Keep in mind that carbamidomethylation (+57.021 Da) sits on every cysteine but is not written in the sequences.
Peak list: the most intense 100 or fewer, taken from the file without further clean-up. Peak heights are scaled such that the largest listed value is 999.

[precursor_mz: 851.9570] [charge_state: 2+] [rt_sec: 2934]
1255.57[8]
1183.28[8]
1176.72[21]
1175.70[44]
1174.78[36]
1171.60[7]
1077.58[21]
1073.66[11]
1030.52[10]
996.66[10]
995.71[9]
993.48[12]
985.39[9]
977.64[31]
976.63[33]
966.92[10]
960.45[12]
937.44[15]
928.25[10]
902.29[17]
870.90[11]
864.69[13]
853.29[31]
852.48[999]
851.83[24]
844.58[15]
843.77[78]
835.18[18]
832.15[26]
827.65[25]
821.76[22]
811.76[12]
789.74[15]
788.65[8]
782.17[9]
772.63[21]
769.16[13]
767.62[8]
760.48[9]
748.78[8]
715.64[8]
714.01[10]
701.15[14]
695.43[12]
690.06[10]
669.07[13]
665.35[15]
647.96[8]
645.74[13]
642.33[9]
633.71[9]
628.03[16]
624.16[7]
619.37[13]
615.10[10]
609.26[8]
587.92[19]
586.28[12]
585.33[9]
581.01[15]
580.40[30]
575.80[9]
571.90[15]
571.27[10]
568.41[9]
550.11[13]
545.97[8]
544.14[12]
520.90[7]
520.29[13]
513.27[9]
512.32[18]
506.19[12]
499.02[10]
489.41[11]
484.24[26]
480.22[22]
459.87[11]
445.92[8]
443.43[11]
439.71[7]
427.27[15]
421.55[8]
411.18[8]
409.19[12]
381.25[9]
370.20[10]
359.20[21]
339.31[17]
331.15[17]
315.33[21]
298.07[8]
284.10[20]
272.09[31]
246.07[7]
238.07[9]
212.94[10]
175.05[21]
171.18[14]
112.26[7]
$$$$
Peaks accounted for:
* 171.18 = b2
* 175.05 = y1
* 272.09 = y2
* 284.10 = b3
* 409.19 = y3
* 480.22 = y4
* 587.92 = y11^2
* 609.26 = b6-17
* 843.77 = p-17^2
* 976.63 = y9
* 1077.58 = y10
* 1174.78 = y11
Putative peptide: IGLMNPTPQSALAHPR
Certainty: very high
Molecular formula: C74H123N23O21S
Calculated mass: 1701.8985 Da
Intensity explained: 13%
Cleavages seen: 9 of 15

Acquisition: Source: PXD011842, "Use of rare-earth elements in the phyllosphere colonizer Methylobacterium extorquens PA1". The sample was prepared from Methylorubrum extorquens PA1. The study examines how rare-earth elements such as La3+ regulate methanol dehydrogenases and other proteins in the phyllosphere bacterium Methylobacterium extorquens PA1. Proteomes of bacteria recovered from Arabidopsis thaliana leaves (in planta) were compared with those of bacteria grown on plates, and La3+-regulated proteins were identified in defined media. The sample: strain: PA1; material: bacterial cells. Enzyme used for proteolysis: trypsin. Instrument: Orbitrap Fusion, HCD. Fragment m/z values are accurate only to about 0.5.